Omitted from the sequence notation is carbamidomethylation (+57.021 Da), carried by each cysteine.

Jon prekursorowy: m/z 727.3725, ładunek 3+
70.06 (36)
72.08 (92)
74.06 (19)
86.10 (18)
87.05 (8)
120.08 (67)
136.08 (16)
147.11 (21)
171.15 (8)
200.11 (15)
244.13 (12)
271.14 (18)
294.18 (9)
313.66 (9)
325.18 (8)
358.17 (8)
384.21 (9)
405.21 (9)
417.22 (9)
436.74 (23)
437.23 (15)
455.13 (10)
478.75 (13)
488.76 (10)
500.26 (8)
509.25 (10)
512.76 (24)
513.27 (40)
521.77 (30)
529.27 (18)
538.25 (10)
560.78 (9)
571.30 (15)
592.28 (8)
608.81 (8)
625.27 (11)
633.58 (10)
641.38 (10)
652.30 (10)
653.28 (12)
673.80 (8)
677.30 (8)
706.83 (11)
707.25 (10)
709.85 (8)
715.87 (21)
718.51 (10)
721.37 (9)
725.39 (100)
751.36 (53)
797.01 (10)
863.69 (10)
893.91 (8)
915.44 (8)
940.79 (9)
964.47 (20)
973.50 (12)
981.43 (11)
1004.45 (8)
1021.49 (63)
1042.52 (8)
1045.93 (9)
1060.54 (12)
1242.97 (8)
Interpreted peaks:
y1	147.11
y1++	74.06
y2	294.18
y4	538.25
y5	652.30
y6	751.36
y8	964.47
y9	1021.49
y10++	560.78
b1	200.11
b4	529.27
b5++	313.66
b6	725.39
b7++	436.74
b8	973.50
b9	1060.54
b11++	608.81
y3-H2O	405.21
y9-NH3	1004.45
b8-NH3++	478.75
b9-H2O	1042.52
b9-H2O++	521.77
b10-H2O++	571.30
precursor-H2O+++	721.37
SVG internal	244.13
VGN internal	271.14
imm(P)	70.06
imm(V)	72.08
imm(F)	120.08
Interpretation: (carb)-RVETPVFTSVGNVVNDEFK [80%]

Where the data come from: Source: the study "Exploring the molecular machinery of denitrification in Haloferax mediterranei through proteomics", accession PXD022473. Taxon: Haloferax mediterranei ATCC 33500. The sample: strain: R-4 (ATCC 33500); material: membrane fraction (detergent micelles); genotype: wild type; treatment: anaerobic with 50 mM nitrate (denitrifying); time: 6 days anaerobic incubation; medium: 20% salt water with 0.5% yeast extract; extract: Triton X-100 solubilised membrane proteins; method: reversed-phase peptide LC, positive ESI QTOF, Auto MS/MS. Cleavage enzyme: trypsin. Fragmentation method: CID.